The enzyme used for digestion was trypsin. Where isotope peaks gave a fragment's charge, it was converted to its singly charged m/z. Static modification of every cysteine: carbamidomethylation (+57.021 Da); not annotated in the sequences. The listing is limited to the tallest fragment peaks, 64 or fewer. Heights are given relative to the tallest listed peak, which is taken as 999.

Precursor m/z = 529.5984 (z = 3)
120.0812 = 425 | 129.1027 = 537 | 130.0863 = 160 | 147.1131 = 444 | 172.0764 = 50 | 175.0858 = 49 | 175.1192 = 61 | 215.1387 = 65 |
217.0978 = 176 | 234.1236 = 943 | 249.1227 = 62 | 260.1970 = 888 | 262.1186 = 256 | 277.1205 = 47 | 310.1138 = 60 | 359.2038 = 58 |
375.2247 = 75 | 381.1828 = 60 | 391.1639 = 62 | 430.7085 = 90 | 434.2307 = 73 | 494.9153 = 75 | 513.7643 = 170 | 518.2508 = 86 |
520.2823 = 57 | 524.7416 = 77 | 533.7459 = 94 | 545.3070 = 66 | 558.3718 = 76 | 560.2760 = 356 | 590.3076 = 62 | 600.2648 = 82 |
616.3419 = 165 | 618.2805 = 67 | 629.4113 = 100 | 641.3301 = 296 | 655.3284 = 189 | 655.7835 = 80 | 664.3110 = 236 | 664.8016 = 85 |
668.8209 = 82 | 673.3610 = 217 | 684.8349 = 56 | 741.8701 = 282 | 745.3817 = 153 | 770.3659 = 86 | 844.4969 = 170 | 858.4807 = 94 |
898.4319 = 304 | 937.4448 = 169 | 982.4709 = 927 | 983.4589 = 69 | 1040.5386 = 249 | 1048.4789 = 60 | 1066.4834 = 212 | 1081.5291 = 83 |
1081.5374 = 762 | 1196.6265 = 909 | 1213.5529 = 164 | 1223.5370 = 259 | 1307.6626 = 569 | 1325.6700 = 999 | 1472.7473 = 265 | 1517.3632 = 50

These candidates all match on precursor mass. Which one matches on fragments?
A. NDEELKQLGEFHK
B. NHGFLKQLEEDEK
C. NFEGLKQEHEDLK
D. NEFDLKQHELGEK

Choice C, NFEGLKQEHEDLK. Counting the matched b and y ions gives 3 for A, 3 for B, 13 for C and 4 for D.

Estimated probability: 0.99
Fragment matches: 1325.6700 y11, 234.1236 a2, 1196.6265 y10, 260.1970 y2, 1307.6626 y11-H2O, 129.1027 y1-H2O, 147.1131 y1, 120.0812 Imm-F, 898.4319 y7, 641.3301 y5, 1472.7473 y12, 262.1186 b2, 664.3110 b11++, 1066.4834 b9-NH3, 513.7643 y8++, 130.0863 y1-NH3, 533.7459 b9-NH3++, 770.3659 y6, 655.7835 b11-NH3++, 375.2247 y3, 391.1639 b3, 249.1227 internal-FE-CO, 590.3076 y10-NH3++, 277.1205 internal-FE